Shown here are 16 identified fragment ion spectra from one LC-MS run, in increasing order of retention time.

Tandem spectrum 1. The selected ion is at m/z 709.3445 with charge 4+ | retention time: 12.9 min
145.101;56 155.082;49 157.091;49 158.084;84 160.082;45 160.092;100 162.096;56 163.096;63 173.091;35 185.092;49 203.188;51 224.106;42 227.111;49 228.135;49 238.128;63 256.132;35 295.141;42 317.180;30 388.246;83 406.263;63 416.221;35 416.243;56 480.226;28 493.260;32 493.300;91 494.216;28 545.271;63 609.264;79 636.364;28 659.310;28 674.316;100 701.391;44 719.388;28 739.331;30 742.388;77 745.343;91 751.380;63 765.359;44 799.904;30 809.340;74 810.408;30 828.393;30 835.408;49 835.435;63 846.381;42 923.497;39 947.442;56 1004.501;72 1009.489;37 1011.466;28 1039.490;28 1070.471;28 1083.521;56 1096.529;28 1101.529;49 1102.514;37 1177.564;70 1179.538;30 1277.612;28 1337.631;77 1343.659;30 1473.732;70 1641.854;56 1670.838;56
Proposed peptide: (+304.21)-TSPEPQRENASPAPGTTAEEAM(+15.99)SR
Confidence in the match: high, 90%
Elemental formula: C108[13C]7H188N35[15N]O45S | From protein: Large proline-rich protein BAG6 (Bag6, Q9Z1R2) | Observed mass: 2833.349 Da
Fragment ions:
480.226 → y4
609.264 → y5
809.340 → y7
406.263 → b1
493.300 → b2
719.388 → b4
1343.659 → b9
751.380 → b11++
799.904 → b12++
835.435 → b13++
545.271 → y5-CH4SO
745.343 → y7-CH4SO
947.442 → y9-CH4SO
701.391 → b4-H2O
742.388 → b11-H2O++
1004.501 → b17-H2O++

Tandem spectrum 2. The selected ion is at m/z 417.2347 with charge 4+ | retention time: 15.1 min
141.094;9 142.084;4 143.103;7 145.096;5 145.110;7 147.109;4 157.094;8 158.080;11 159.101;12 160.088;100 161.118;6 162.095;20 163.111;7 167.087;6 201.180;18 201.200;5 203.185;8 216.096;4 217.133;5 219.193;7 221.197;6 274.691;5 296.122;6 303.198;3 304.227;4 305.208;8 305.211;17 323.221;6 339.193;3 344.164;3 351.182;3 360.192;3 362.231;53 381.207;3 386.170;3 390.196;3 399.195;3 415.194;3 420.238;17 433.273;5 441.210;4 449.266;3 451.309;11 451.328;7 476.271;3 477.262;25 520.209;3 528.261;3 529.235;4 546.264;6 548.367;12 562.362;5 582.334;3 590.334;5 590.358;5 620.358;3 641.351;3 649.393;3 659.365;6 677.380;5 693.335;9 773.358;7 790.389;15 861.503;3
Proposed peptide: (+304.21)-DGLSQPSEPK(+304.21)
Confidence in the match: high, 90%
Elemental formula: C58[13C]14H120N18[15N]2O24 | From protein: Nucleolar RNA helicase 2 (Ddx21, Q9JIK5) | Observed mass: 1664.910 Da
Fragment ions:
548.367 → y2
274.691 → y2++
861.503 → y5
420.238 → b1
477.262 → b2
590.334 → b3
677.380 → b4
659.365 → b4-H2O
449.266 → a2
305.211 → intact tag

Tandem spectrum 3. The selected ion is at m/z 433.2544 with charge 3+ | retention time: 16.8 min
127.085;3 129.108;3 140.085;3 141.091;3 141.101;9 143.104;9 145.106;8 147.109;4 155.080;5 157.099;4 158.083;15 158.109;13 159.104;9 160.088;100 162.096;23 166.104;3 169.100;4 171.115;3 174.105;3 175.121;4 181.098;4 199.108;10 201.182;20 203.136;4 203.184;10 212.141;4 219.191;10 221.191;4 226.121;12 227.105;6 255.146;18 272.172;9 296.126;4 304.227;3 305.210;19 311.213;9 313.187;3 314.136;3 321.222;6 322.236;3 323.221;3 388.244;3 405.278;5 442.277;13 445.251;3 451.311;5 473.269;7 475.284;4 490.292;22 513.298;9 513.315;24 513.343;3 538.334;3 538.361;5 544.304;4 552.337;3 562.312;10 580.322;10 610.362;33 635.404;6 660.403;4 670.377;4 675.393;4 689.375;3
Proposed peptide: (+304.21)-QGPTPAGLPR
Confidence in the match: very high, 99%
Elemental formula: C50[13C]7H96N17[15N]O16 | From protein: Serine/threonine-protein kinase MRCK beta (Cdc42bpb, Q7TT50) | Observed mass: 1296.741 Da
Fragment ions:
175.121 → y1
272.172 → y2
442.277 → y4
513.315 → y5
610.362 → y6
490.292 → b2
255.146 → y2-NH3
473.269 → b2-NH3
670.377 → b4-H2O
405.278 → a1
226.121 → internal-PAG

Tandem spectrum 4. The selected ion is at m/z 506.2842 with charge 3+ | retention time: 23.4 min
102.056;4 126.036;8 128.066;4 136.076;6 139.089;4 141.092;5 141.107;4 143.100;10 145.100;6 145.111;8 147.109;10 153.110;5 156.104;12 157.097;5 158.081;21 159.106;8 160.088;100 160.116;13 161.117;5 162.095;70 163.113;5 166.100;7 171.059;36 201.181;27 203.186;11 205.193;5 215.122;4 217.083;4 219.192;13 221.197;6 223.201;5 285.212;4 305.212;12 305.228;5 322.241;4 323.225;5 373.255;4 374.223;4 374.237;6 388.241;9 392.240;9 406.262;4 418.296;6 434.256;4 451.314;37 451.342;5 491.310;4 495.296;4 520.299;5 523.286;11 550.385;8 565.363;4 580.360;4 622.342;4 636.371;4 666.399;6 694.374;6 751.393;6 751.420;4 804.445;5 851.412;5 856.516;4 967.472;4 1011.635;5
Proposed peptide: (+304.21)-SMLDSEVK(+304.21)
Confidence in the match: high, 90%
Elemental formula: C51[13C]14H113N15[15N]2O21S | From protein: Platelet-derived growth factor receptor alpha (Pdgfra, P26618) | Observed mass: 1515.831 Da
Fragment ions:
451.314 → y1
550.385 → y2
392.240 → b1
523.286 → b2
636.371 → b3
751.393 → b4
967.472 → b6
495.296 → a2
102.056 → E immonium
305.212 → intact tag

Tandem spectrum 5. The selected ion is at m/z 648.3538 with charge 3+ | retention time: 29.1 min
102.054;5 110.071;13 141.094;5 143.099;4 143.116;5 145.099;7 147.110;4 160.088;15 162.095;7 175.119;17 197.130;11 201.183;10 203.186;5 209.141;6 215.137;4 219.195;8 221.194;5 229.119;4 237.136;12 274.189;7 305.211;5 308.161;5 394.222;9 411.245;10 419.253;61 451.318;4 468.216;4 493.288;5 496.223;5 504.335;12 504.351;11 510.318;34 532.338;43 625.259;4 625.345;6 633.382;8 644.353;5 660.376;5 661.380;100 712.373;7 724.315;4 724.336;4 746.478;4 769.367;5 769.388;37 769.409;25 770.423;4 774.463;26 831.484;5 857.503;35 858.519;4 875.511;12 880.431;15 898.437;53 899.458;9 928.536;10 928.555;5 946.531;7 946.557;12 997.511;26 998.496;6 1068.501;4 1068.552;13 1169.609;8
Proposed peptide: (+304.21)-NLELTAVEGSDVHVR
Confidence in the match: very high, 99%
Elemental formula: C76[13C]7H139N24[15N]O28 | From protein: Enoyl-[acyl-carrier-protein] reductase, mitochondrial (Mecr, Q9DCS3) | Observed mass: 1942.040 Da
Fragment ions:
175.119 → y1
274.189 → y2
411.245 → y3
510.318 → y4
625.345 → y5
712.373 → y6
769.388 → y7
898.437 → y8
997.511 → y9
1068.552 → y10
1169.609 → y11
419.253 → b1
532.338 → b2
661.380 → b3
774.463 → b4
875.511 → b5
946.557 → b6
394.222 → y3-NH3
493.288 → y4-NH3
880.431 → y8-H2O
644.353 → b3-NH3
857.503 → b5-H2O
928.536 → b6-H2O
504.351 → a2
633.382 → a3
197.130 → internal-LT-H2O
209.141 → internal-VH-CO
215.137 → internal-LT
229.119 → internal-VE
237.136 → internal-VH
102.054 → E immonium
110.071 → H immonium
305.211 → intact tag

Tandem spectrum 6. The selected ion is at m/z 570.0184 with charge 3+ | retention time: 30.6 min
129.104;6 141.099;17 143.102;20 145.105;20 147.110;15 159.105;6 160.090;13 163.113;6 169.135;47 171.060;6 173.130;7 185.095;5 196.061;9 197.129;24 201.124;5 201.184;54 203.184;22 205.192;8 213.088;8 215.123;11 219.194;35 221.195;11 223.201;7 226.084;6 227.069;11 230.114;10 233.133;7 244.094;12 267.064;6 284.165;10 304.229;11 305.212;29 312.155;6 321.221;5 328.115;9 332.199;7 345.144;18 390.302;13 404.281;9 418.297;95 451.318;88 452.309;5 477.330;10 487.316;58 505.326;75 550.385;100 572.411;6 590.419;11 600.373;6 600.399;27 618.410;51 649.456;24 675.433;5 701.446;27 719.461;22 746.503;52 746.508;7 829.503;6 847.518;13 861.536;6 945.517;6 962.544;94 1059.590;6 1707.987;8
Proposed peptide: (+304.21)-LSLTQDPVVK(+304.21)
Confidence in the match: very high, 99%
Elemental formula: C63[13C]14H134N18[15N]2O22 | From protein: Heat shock 70 kDa protein 4L (Hspa4l, P48722) | Observed mass: 1707.033 Da
Fragment ions:
451.318 → y1
550.385 → y2
649.456 → y3
746.508 → y4
861.536 → y5
418.297 → b1
505.326 → b2
618.410 → b3
719.461 → b4
847.518 → b5
962.544 → b6
1059.590 → b7
487.316 → b2-H2O
600.399 → b3-H2O
701.446 → b4-H2O
829.503 → b5-H2O
945.517 → b6-NH3
390.302 → a1
477.330 → a2
590.419 → a3
169.135 → internal-PV-CO
173.130 → internal-SL-CO
197.129 → internal-PV
201.124 → internal-SL
213.088 → internal-DP
230.114 → internal-TQ
244.094 → internal-QD
312.155 → internal-DPV
305.212 → intact tag

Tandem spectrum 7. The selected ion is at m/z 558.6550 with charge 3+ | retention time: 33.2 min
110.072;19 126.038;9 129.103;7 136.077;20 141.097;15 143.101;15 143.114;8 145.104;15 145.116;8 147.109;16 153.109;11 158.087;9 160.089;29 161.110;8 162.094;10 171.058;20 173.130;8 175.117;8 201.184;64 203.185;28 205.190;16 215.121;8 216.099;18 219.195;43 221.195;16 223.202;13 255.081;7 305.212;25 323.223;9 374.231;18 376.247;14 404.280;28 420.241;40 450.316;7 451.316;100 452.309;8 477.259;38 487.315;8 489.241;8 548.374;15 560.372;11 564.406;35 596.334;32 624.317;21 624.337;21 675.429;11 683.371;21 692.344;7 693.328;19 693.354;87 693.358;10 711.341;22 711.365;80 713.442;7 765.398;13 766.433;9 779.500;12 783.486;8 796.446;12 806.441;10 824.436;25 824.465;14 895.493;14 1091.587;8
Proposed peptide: (+304.21)-DGFSLASQLK(+304.21)
Confidence in the match: high, 90%
Elemental formula: C61[13C]14H124N18[15N]2O22 | From protein: Unconventional myosin-XVIIIa (Myo18a, Q9JMH9) | Observed mass: 1672.943 Da
Fragment ions:
451.316 → y1
564.406 → y2
779.500 → y4
420.241 → b1
477.259 → b2
624.337 → b3
711.365 → b4
824.436 → b5
895.493 → b6
675.429 → y3-NH3
693.354 → b4-H2O
806.441 → b5-H2O
596.334 → a3
683.371 → a4
305.212 → intact tag

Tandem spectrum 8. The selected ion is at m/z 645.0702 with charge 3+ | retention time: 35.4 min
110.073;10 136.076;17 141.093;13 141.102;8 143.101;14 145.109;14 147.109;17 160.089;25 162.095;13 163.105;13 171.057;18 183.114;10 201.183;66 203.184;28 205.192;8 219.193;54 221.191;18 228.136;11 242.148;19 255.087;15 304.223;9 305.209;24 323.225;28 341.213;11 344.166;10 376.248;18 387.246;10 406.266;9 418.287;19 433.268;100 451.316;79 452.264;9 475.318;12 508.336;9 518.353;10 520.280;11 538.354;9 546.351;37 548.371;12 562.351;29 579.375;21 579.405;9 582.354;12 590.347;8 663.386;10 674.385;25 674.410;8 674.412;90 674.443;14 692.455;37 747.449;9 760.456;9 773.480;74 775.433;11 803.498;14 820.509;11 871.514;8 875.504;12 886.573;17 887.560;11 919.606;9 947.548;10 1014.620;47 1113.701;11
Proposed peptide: (+304.21)-QIQVLQVQLQK(+304.21)
Confidence in the match: very high, 99%
Elemental formula: C73[13C]14H153N23[15N]2O23 | From protein: Sarcolemmal membrane-associated protein (Slmap, Q3URD3) | Observed mass: 1932.189 Da
Fragment ions:
451.316 → y1
579.375 → y2
692.455 → y3
820.509 → y4
433.268 → b1
546.351 → b2
674.412 → b3
773.480 → b4
886.573 → b5
1014.620 → b6
1113.701 → b7
562.351 → y2-NH3
674.443 → y3-H2O
803.498 → y4-NH3
518.353 → a2
242.148 → internal-IQ

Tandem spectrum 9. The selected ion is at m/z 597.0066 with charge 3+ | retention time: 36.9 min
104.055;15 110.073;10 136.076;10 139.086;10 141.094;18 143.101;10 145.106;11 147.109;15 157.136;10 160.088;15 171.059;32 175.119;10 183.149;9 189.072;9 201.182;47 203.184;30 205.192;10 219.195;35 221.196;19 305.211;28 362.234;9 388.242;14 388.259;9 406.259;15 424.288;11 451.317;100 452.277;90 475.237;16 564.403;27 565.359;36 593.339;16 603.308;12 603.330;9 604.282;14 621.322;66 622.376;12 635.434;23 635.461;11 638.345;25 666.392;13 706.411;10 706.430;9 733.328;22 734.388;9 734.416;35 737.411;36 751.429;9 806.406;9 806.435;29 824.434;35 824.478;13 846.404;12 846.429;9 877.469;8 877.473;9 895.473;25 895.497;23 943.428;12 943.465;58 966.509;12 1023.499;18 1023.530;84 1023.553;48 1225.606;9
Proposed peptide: (+304.21)-FLGDSAAGMAIK(+304.21)
Confidence in the match: very high, 99%
Elemental formula: C66[13C]14H133N19[15N]2O22S | From protein: Hypoxia up-regulated protein 1 (Hyou1, Q9JKR6) | Observed mass: 1787.998 Da
Fragment ions:
451.317 → y1
564.403 → y2
635.434 → y3
452.277 → b1
565.359 → b2
622.376 → b3
737.411 → b4
824.434 → b5
895.473 → b6
966.509 → b7
1023.530 → b8
1225.606 → b10
806.435 → b5-H2O
877.473 → b6-H2O
424.288 → a1
305.211 → intact tag

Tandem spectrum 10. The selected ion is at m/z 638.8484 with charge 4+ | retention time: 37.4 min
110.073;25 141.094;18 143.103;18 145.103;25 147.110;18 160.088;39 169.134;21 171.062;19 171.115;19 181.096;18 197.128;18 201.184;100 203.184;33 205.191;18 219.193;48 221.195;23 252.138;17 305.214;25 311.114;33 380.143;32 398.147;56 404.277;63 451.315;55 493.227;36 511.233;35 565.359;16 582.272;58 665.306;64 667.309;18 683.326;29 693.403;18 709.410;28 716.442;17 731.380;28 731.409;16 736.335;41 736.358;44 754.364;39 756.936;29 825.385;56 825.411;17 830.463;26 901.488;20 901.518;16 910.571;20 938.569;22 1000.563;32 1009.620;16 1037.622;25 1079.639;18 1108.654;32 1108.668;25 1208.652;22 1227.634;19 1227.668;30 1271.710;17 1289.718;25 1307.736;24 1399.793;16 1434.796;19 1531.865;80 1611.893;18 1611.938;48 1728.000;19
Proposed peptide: (+42.01)-MHSLATAAPVPTALAQVDREK(+304.21)
Confidence in the match: very high, 99%
Elemental formula: C104[13C]7H186N31[15N]O34S | From protein: CCR4-NOT transcription complex subunit 9 (Cnot9, Q9JKY0) | Observed mass: 2551.364 Da
Fragment ions:
451.315 → y1
1434.796 → y10
1531.865 → y11
1728.000 → y13
311.114 → b2
398.147 → b3
511.233 → b4
582.272 → b5
683.326 → b6
754.364 → b7
825.385 → b8
709.410 → y10-NH3++
380.143 → b3-H2O
493.227 → b4-H2O
665.306 → b6-H2O
736.335 → b7-H2O
110.073 → H immonium

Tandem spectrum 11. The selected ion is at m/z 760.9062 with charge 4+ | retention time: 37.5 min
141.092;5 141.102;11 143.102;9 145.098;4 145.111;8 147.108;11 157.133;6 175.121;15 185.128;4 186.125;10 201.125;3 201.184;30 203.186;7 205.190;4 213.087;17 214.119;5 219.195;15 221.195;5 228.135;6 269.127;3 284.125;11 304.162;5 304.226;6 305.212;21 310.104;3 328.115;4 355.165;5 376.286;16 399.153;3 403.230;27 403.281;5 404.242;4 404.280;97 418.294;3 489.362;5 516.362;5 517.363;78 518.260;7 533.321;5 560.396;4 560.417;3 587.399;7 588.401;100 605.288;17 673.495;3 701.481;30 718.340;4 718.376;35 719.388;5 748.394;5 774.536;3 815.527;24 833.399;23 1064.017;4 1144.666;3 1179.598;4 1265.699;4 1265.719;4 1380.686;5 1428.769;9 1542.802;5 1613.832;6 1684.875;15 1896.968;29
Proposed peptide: (+304.21)-VIAINVDDPDAANYK(+304.21)DISDVER
Confidence in the match: very high, 99%
Elemental formula: C118[13C]14H214N34[15N]2O45 | From protein: Inorganic pyrophosphatase (Ppa1, Q9D819) | Observed mass: 3039.596 Da
Fragment ions:
175.121 → y1
304.162 → y2
403.230 → y3
518.260 → y4
605.288 → y5
718.376 → y6
833.399 → y7
1265.699 → y8
1428.769 → y9
1542.802 → y10
1613.832 → y11
1684.875 → y12
1896.968 → y14
1064.017 → y16++
404.280 → b1
517.363 → b2
588.401 → b3
701.481 → b4
815.527 → b5
1144.666 → b8
376.286 → a1
489.362 → a2
560.417 → a3
673.495 → a4
157.133 → internal-IA-CO
185.128 → internal-IA
186.125 → internal-NV-CO
201.125 → internal-IS
213.087 → internal-DP
214.119 → internal-NV
228.135 → internal-IN
284.125 → internal-PDA
328.115 → internal-DDP
399.153 → internal-DPDA
305.212 → intact tag

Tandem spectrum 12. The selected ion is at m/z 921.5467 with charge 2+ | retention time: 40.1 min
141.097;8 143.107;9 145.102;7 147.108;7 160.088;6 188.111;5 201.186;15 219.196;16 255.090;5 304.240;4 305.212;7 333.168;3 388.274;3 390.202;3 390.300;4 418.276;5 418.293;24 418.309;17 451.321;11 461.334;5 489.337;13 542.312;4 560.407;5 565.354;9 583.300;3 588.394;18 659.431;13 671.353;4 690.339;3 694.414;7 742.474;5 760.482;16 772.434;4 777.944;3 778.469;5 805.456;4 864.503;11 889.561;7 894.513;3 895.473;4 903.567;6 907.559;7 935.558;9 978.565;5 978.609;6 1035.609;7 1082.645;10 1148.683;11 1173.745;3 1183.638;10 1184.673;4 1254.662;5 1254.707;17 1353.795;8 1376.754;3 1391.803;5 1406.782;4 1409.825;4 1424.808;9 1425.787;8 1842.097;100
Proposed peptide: (+304.21)-LAVATFAGIENK(+304.21)
Confidence in the match: very high, 99%
Elemental formula: C70[13C]14H140N20[15N]2O23 | From protein: Electrogenic aspartate/glutamate antiporter SLC25A13, mitochondrial (Slc25a13, Q9QXX4) | Observed mass: 1841.079 Da
Fragment ions:
451.321 → y1
565.354 → y2
694.414 → y3
864.503 → y5
935.558 → y6
1254.707 → y9
1424.808 → y11
418.293 → b1
489.337 → b2
588.394 → b3
659.431 → b4
760.482 → b5
907.559 → b6
978.609 → b7
1035.609 → b8
1148.683 → b9
1391.803 → b11
1406.782 → y11-H2O
742.474 → b5-H2O
889.561 → b6-H2O
390.300 → a1
461.334 → a2
560.407 → a3
1842.097 → precursor
305.212 → intact tag

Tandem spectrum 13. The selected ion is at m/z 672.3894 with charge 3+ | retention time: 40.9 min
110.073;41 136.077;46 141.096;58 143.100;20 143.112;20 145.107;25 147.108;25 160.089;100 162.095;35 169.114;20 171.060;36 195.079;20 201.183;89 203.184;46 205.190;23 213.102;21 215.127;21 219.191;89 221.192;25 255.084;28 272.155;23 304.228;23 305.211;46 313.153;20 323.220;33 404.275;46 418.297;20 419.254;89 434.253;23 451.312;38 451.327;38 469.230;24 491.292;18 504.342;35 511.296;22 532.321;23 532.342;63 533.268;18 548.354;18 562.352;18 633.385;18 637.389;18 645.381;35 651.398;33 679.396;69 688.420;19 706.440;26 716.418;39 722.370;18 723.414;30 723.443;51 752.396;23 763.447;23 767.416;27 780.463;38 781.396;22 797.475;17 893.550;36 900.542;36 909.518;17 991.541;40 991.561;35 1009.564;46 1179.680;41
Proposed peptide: (+304.21)-NLFTQTLGLGSQK(+304.21)
Confidence in the match: high, 90%
Elemental formula: C76[13C]14H151N23[15N]2O26 | From protein: NAD-dependent protein deacetylase sirtuin-2 (Sirt2, Q8VDQ8) | Observed mass: 2014.146 Da
Fragment ions:
451.312 → y1
723.443 → y4
893.550 → y6
419.254 → b1
532.342 → b2
679.396 → b3
780.463 → b4
1009.564 → b6
1179.680 → b8
562.352 → y2-NH3
991.561 → b6-H2O
504.342 → a2

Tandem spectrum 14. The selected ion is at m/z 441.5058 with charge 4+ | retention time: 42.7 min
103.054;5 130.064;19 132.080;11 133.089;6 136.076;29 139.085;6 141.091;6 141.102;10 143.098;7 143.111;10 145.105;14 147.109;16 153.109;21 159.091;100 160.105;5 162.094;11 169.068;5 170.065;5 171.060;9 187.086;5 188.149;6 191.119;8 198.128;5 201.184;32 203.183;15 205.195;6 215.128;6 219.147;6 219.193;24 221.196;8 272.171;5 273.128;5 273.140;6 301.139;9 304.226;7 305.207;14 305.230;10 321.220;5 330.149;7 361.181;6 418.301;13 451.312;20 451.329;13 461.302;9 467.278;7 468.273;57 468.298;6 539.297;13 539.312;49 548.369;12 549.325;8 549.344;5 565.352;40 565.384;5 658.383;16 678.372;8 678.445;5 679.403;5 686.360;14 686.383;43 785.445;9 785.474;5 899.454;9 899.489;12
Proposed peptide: (+304.21)-YAFVNWINK(+304.21)
Confidence in the match: very high, 99%
Elemental formula: C71[13C]14H127N19[15N]2O19 | Observed mass: 1761.994 Da
Fragment ions:
451.312 → y1
565.352 → y2
678.445 → y3
468.273 → b1
539.312 → b2
686.383 → b3
785.445 → b4
899.489 → b5
658.383 → a3
136.076 → Y immonium
159.091 → W immonium

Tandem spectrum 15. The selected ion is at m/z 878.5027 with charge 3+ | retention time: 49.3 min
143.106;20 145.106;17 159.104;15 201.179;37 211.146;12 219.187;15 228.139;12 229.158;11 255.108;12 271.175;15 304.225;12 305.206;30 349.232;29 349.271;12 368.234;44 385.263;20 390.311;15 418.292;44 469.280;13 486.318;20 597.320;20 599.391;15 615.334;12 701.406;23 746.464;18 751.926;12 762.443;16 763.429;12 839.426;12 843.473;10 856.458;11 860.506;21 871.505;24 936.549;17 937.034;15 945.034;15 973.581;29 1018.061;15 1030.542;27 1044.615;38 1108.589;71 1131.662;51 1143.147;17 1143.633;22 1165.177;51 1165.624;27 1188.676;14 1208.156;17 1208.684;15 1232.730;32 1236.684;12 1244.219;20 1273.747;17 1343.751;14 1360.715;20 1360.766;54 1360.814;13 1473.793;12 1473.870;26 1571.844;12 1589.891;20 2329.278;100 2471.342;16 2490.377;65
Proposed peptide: (+304.21)-IGTADRELIQTSALNFLTPLR
Confidence in the match: very high, 99%
Elemental formula: C110[13C]7H197N32[15N]O35 | From protein: Endophilin-B1 (Sh3glb1, Q9JK48) | Observed mass: 2632.486 Da
Fragment ions:
385.263 → y3
599.391 → y5
746.464 → y6
860.506 → y7
973.581 → y8
1044.615 → y9
1131.662 → y10
1232.730 → y11
1360.766 → y12
1473.870 → y13
936.549 → y16++
1108.589 → y20++
418.292 → b1
762.443 → b5
1273.747 → b9
701.406 → b10++
751.926 → b11++
1589.891 → b12
1018.061 → b16++
271.175 → y2-NH3
368.234 → y3-NH3
469.280 → y4-NH3
843.473 → y7-NH3
1343.751 → y12-NH3
1030.542 → b7-NH3
1143.633 → b8-NH3
1571.844 → b12-H2O
2329.278 → b19-NH3
390.311 → a1
211.146 → internal-PL

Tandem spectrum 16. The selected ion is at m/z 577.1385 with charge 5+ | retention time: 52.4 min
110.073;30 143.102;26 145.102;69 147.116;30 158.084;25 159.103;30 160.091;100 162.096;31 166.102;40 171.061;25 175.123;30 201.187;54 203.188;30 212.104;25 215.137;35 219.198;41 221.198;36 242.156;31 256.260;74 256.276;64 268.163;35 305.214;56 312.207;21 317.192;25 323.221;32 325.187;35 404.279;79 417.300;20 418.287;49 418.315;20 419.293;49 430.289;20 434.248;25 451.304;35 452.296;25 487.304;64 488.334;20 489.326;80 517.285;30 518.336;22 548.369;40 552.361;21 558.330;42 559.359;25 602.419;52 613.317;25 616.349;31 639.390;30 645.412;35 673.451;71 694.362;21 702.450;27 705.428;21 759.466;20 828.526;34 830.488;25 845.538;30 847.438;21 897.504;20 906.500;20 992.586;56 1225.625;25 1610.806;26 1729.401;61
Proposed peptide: (+304.21)-IALALTAISLGTARPPPSMSAAGLAAR
Confidence in the match: high, 90%
Elemental formula: C120[13C]7H221N36[15N]O36S | From protein: Serine/arginine repetitive matrix protein 2 (Srrm2, Q8BTI8) | Observed mass: 2880.656 Da
Fragment ions:
317.192 → y3
159.103 → y3++
487.304 → y5
558.330 → y6
847.438 → y9
1225.625 → y13
613.317 → y13++
1610.806 → y17
418.287 → b1
489.326 → b2
602.419 → b3
673.451 → b4

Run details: Organism(s): Mus musculus. Sample conditions: material: cultured fibroblast cells; time: 24 h treatment; medium: DMEM with 10% fetal bovine serum; mixed in run: normal NIH-3T3 and Ras-transformed NIH-3T3 cells treated with vehicle (DMSO), geldanamycin, PU-H71 or pochoxime A. Protein cleavage by trypsin. Instrument used: TripleTOF 5600.